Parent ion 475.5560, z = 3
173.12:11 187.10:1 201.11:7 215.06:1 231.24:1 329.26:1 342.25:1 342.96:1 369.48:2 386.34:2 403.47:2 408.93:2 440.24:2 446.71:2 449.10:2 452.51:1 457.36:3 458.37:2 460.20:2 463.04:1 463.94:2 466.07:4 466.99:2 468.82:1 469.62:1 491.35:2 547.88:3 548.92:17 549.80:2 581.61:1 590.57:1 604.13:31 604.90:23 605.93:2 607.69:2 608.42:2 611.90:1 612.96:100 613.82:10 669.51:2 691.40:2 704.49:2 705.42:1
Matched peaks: a2 = 173.12; b2 = 201.11; y11^3+ = 446.71; y8^2+ = 491.35; y9^2+ = 548.92; y10-H2O^2+ or y10-NH3^2+ = 604.13; y10^2+ = 612.96; y11^2+ = 669.51
Call: SLQDEDEDAFKK
Match probability: 0.99
Molecular formula: C60H93N15O25
Error: -0.4 ppm
Matched intensity: 66%
Bond coverage: 4 of 11
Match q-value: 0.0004

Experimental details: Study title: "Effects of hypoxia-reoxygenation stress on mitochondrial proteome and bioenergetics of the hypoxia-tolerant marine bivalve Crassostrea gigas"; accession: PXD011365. The sample derives from Magallana gigas. Recorded for this sample: material: gill mitochondria; extract: phosphoprotein-enriched mitochondrial proteins. enzyme=trypsin. Expect fragment mass errors of up to 0.5 m/z.